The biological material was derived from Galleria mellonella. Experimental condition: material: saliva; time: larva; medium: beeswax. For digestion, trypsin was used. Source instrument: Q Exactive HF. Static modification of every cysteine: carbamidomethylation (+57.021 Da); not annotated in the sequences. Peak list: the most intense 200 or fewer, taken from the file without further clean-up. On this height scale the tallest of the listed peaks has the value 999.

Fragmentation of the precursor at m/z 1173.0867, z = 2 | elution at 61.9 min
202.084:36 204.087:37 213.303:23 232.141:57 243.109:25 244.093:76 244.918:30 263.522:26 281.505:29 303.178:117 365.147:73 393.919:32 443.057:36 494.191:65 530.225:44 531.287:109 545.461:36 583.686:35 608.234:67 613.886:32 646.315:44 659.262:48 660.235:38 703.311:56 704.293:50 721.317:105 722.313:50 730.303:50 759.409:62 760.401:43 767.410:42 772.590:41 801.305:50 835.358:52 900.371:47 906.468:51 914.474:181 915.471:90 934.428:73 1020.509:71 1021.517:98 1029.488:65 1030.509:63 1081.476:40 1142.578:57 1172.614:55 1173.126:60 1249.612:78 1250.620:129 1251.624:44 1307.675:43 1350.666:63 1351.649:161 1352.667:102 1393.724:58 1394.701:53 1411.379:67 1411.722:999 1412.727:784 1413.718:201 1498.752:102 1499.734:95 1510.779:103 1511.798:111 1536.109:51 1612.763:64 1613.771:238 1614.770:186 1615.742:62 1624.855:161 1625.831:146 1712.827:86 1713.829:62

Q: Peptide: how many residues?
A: 20 residues in total.

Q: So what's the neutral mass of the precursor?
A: First m/z − 1.00728, then × 2: 2344.159 Da.

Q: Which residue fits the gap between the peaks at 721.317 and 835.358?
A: Observed difference: 114.041. Matching residue: asparagine (N). Residue mass: 114.043.

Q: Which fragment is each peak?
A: [(1411.722, "y12"), (1412.727, "y12 13C"), (1413.718, "y12 13C2"), (914.474, "y7"), (1624.855, "y14"), (721.317, "b6"), (1510.779, "y13"), (915.471, "y7 13C"), (244.093, "internal-EN"), (934.428, "b8"), (365.147, "b3"), (608.234, "b5"), (1029.488, "y8"), (494.191, "b4"), (1393.724, "y12-18"), (1142.578, "y9"), (703.311, "b6-18"), (1394.701, "y12-17"), (835.358, "b7"), (704.293, "b6-17"), (722.313, "b6 13C"), (767.410, "y6"), (202.084, "b2")]

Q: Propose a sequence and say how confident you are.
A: NSYENLNVPTALDFYQTSLR (90%)

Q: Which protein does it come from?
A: Arylphorin-like (LOC113516215, A0ABM3N0F0), residues 405 to 424.

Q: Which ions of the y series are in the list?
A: y6, y7, y8, y9, y12, y13 and y14.